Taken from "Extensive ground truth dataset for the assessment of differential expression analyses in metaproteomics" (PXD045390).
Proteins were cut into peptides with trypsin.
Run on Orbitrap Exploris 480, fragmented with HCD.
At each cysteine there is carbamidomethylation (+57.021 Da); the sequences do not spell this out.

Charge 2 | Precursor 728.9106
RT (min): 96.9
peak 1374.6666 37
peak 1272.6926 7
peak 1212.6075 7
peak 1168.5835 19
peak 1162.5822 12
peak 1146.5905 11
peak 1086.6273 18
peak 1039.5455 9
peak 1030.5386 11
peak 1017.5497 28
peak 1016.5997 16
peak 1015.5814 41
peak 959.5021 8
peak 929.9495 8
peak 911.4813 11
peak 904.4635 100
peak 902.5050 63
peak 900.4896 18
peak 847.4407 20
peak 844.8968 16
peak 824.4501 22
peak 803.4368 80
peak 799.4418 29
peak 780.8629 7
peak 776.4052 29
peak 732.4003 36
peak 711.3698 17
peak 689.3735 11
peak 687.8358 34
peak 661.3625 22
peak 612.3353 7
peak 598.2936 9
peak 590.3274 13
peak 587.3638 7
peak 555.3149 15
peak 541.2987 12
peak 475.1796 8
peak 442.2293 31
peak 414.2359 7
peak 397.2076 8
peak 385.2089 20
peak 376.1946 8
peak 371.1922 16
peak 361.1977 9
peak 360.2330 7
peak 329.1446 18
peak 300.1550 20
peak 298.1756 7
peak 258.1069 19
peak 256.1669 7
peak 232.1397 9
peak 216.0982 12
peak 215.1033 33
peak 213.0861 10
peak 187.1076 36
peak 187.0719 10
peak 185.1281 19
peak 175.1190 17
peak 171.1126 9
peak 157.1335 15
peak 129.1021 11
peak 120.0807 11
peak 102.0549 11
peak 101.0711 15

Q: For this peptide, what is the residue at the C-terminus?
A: That is arginine (R).

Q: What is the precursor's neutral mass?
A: (m/z − 1.00728) × 2 = 1455.807 Da.

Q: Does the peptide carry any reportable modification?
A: No, nothing to report.

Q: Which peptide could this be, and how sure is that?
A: IADAALVAAATLSNR, confident

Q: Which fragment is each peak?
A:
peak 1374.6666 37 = ?
peak 1272.6926 7 = y13
peak 1212.6075 7 = ?
peak 1168.5835 19 = ?
peak 1162.5822 12 = ?
peak 1146.5905 11 = ?
peak 1086.6273 18 = y11
peak 1039.5455 9 = ?
peak 1030.5386 11 = ?
peak 1017.5497 28 = ?
peak 1016.5997 16 = ?
peak 1015.5814 41 = y10
peak 959.5021 8 = ?
peak 929.9495 8 = ?
peak 911.4813 11 = ?
peak 904.4635 100 = ?
peak 902.5050 63 = y9
peak 900.4896 18 = ?
peak 847.4407 20 = ?
peak 844.8968 16 = ?
peak 824.4501 22 = ?
peak 803.4368 80 = y8
peak 799.4418 29 = ?
peak 780.8629 7 = ?
peak 776.4052 29 = ?
peak 732.4003 36 = y7
peak 711.3698 17 = ?
peak 689.3735 11 = ?
peak 687.8358 34 = ?
peak 661.3625 22 = y6
peak 612.3353 7 = ?
peak 598.2936 9 = ?
peak 590.3274 13 = y5
peak 587.3638 7 = ?
peak 555.3149 15 = b6
peak 541.2987 12 = ?
peak 475.1796 8 = ?
peak 442.2293 31 = b5
peak 414.2359 7 = a5
peak 397.2076 8 = ?
peak 385.2089 20 = ?
peak 376.1946 8 = y3
peak 371.1922 16 = b4
peak 361.1977 9 = ?
peak 360.2330 7 = ?
peak 329.1446 18 = int ADAA
peak 300.1550 20 = b3
peak 298.1756 7 = ?
peak 258.1069 19 = int ADA
peak 256.1669 7 = int AAL
peak 232.1397 9 = ?
peak 216.0982 12 = ?
peak 215.1033 33 = ?
peak 213.0861 10 = ?
peak 187.1076 36 = ?
peak 187.0719 10 = ?
peak 185.1281 19 = b2
peak 175.1190 17 = y1
peak 171.1126 9 = ?
peak 157.1335 15 = a2
peak 129.1021 11 = ?
peak 120.0807 11 = ?
peak 102.0549 11 = ?
peak 101.0711 15 = ?
Probable second peptide in the scan: LADKPDALSQELGASNTLWR [z=3] - 361.1977 -> y2; 689.3735 -> y5; 711.3698 -> b7; 776.4052 -> y6; 824.4501 -> b8; 847.4407 -> y7; 904.4635 -> y8; 911.4813 -> b9; 1017.5497 -> y9; 1039.5455 -> b10; 1146.5905 -> y10; 1168.5835 -> b11